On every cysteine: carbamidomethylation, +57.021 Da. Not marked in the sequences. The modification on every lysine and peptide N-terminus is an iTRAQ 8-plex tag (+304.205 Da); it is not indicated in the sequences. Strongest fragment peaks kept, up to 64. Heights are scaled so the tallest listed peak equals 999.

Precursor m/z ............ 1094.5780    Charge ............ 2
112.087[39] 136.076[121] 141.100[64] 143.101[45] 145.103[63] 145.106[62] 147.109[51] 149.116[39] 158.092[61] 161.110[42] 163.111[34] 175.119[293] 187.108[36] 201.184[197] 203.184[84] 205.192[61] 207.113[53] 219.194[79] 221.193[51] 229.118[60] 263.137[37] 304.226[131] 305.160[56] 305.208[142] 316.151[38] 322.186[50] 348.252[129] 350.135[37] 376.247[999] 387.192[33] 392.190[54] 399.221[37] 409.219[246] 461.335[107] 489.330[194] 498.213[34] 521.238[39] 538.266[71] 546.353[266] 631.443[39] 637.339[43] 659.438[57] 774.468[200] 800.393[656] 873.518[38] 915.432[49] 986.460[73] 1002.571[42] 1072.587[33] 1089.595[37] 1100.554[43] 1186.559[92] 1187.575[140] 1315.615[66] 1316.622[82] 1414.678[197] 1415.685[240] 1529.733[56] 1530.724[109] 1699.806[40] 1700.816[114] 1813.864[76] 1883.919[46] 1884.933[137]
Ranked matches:
1. ALGIDVESIADYVESFR: 0.99
Theoretical neutral mass: 2187.1366 Da
Mass error: +2.2 ppm
Share of listed intensity explained: 71%
Bonds covered: 16 of 16
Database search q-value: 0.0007
Observed mass: 2187.141 Da
Order taken from the database: none
Identified fragments:
112.087[39] [immonium R-NH3] 136.076[121] [immonium Y] 141.100[64] [none] 143.101[45] [none] 145.103[63] [none] 145.106[62] [none] 147.109[51] [none] 149.116[39] [none] 158.092[61] [y(1)-NH3] 161.110[42] [none] 163.111[34] [none] 175.119[293] [y(1)] 187.108[36] [none] 201.184[197] [none] 203.184[84] [none] 205.192[61] [none] 207.113[53] [none] 219.194[79] [none] 221.193[51] [none] 229.118[60] [ID internal] 263.137[37] [YV internal] 304.226[131] [none] 305.160[56] [y(2)-NH3] 305.208[142] [none] 316.151[38] [VES internal] 322.186[50] [y(2)] 348.252[129] [a(1)] 350.135[37] [ADY internal] 376.247[999] [b(1)] 387.192[33] [none] 392.190[54] [y(3)-NH3] 399.221[37] [LGID internal] 409.219[246] [y(3)] 461.335[107] [a(2)] 489.330[194] [b(2)] 498.213[34] [none] 521.238[39] [y(4)-NH3] 538.266[71] [y(4)] 546.353[266] [b(3)] 631.443[39] [a(4)] 637.339[43] [y(5)] 659.438[57] [b(4)] 774.468[200] [b(5)] 800.393[656] [y(6)] 873.518[38] [b(6)] 915.432[49] [y(7)] 986.460[73] [y(8)] 1002.571[42] [b(7)] 1072.587[33] [none] 1089.595[37] [b(8)] 1100.554[43] [none] 1186.559[92] [y(10)] 1187.575[140] [none] 1315.615[66] [y(11)] 1316.622[82] [y(11) iso1] 1414.678[197] [y(12)] 1415.685[240] [y(12) iso1] 1529.733[56] [y(13)] 1530.724[109] [none] 1699.806[40] [y(15)] 1700.816[114] [none] 1813.864[76] [none] 1883.919[46] [none] 1884.933[137] [none]

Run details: Species: Phaeodactylum tricornutum. Sample details: material: cells. Enzyme used for proteolysis: trypsin. Measurements were performed with LTQ Orbitrap Velos as the instrument.